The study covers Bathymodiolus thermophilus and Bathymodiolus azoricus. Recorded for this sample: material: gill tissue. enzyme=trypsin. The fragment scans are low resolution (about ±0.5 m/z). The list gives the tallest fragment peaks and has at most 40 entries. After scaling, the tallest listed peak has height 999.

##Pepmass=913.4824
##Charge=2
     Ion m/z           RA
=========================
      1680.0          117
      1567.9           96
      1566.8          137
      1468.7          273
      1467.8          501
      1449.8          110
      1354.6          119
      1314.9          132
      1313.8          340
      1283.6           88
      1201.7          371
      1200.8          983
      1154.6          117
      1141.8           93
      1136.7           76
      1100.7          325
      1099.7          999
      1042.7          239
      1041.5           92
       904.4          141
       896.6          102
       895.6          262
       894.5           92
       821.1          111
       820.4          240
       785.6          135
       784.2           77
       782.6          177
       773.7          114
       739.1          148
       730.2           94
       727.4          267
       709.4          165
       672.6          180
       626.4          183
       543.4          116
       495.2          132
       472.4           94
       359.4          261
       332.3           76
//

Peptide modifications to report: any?
None to report.

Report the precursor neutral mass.
A neutral mass of 1824.950 Da follows from (m/z − 1.00728) × 2.

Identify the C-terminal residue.
Lysine, written K.

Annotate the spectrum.
332.3 = b(3)-H2O; 359.4 = y(3); 472.4 = y(4); 495.2 = b(4)-H2O; 543.4 = y(5); 626.4 = b(5); 672.6 = y(6); 709.4 = b(6)-H2O; 727.4 = b(6); 739.1 = y(13)++; 773.7 = y(14)-H2O++; 782.6 = y(14)++; 784.2 = b(7); 785.6 = y(7); 894.5 = b(8)-H2O; 904.4 = p-H2O++; 1041.5 = b(9); 1042.7 = y(9); 1099.7 = y(10); 1100.7 = y(10) iso1; 1136.7 = b(10)-H2O; 1154.6 = b(10); 1200.8 = y(11); 1201.7 = y(11) iso1; 1283.6 = b(11); 1313.8 = y(12); 1314.9 = y(12) iso1; 1354.6 = b(12); 1449.8 = b(13)-H2O; 1467.8 = b(13); 1468.7 = b(13) iso1; 1566.8 = b(14); 1567.9 = b(14) iso1; 1680.0 = b(15)

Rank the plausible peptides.
DFSYLTGQEIEAIVIK (0.99)